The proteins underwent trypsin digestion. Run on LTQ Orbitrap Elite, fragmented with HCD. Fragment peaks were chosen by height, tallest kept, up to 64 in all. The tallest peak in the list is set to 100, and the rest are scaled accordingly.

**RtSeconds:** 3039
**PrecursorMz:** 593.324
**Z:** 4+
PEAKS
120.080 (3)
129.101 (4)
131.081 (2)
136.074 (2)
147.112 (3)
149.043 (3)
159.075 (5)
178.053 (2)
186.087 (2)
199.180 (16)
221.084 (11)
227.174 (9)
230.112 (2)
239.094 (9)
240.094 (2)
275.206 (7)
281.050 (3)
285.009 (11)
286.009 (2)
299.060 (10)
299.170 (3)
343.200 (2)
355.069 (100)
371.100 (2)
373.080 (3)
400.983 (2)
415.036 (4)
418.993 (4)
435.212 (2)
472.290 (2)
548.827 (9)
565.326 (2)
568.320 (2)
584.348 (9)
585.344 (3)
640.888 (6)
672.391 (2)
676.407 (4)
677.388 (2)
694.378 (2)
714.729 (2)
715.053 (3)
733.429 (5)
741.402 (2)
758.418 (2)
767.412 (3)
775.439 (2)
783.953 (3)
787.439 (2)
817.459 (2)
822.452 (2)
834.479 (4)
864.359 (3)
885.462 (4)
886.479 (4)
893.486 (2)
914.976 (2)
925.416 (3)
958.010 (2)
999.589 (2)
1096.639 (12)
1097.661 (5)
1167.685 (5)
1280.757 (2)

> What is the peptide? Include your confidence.
ILSAASC[+57.0215]TTNALAPLVHFLDKK
Conf.: secure

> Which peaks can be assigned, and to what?
120.080 imm(F)
129.101 y1-H2O
147.112 y1
199.180 a2
227.174 b2
230.112 int(SAA)
275.206 y2
299.170 int(NAL)
548.827 y9++
584.348 y10++
640.888 y11++
676.407 y12++
733.429 y13++
775.439 y14-NH3++
783.953 y14++
787.439 y6
834.479 y15++
958.010 y17++
999.589 y8
1096.639 y9
1167.685 y10
1280.757 y11